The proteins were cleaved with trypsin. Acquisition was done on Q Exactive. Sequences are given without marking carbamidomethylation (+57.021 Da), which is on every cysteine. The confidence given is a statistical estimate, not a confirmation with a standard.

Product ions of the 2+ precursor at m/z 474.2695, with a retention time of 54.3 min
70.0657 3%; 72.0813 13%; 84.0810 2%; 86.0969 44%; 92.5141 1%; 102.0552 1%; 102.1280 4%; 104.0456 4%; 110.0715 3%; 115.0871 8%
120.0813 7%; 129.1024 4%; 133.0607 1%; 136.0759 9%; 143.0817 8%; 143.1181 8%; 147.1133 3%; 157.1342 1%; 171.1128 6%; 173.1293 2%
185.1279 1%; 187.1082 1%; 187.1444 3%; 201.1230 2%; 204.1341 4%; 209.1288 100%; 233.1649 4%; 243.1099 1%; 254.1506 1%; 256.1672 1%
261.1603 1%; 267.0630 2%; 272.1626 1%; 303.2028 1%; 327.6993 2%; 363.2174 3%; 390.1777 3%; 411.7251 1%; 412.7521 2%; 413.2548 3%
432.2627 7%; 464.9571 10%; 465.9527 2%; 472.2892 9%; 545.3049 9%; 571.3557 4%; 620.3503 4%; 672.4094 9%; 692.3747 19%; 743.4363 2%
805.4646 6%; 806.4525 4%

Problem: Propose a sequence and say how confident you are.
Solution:
* AAIFNQVGK (0.99)

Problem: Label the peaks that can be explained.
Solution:
imm(L/I) 86.0969
y(6) 692.3747
imm(V) 72.0813
y(5) 545.3049
b(2) 143.0817
a(2) 115.0871
imm(F) 120.0813
y(7) 805.4646
y(2) 204.1341
y(1)-H2O 129.1024
FNQ internal 390.1777
y(1) 147.1133
y(4)-H2O 413.2548
imm(K-NH3) 84.0810
y(3) 303.2028
y(2)-NH3 187.1082
b(3) 256.1672

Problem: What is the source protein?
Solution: Catalase, putative (IscW_ISCW017124, B7P819, Ixodes scapularis), residues 82 to 90.

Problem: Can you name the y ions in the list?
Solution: y1, y2, y3, y5, y6 and y7.

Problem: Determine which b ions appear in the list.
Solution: b2 and b3.